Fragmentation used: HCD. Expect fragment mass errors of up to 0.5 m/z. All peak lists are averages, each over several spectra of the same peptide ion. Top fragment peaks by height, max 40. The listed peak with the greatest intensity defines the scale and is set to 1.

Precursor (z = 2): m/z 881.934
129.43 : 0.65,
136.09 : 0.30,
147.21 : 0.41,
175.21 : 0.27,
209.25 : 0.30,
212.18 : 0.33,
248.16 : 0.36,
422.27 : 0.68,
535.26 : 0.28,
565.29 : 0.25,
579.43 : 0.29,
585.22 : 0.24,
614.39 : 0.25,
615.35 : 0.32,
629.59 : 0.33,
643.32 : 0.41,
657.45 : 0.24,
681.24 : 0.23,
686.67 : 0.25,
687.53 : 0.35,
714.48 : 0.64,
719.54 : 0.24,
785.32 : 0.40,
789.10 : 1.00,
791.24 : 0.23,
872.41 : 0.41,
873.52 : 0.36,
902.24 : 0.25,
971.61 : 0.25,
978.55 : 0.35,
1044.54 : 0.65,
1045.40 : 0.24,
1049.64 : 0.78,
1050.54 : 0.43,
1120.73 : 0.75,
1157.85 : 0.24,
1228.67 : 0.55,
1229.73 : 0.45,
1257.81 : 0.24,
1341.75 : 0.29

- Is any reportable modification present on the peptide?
  None to report.

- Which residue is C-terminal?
  Lysine (K)

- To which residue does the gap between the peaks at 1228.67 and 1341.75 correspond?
  The spacing comes out at 113.08. That corresponds to leucine or isoleucine (L/I), residue mass 113.08.

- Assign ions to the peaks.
  y1 +K at 147.21; y2 +T at 248.16; y4 +SS at 422.27; y5 +I at 535.26; y7 +LA at 719.54; y10 +SGD at 978.55; y11 +A at 1049.64; y12 +A at 1120.73; y13 +H at 1257.81; y13^2 at 629.59; y16^2 +FGD at 789.10; b6 at 643.32; b7 +A at 714.48; b8 +A at 785.32; b9 +S at 872.41; b11 +GD at 1044.54; b12^2 +L at 579.43; b13 +A at 1228.67; b14 +I at 1341.75; b11 13C at 1045.40; y11 13C at 1050.54; b13 13C at 1229.73

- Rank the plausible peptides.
  #1 SVFGDHAASGDLAISSTK (0.99)

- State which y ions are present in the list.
  y1, y2, y4, y5, y7, y10, y11, y12, y13 and y16.

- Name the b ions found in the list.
  b6, b7, b8, b9, b11, b12, b13 and b14.

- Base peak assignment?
  m/z 789.10: y16^2, the last 16 residues (FGDHAASGDLAISSTK), charge 2+.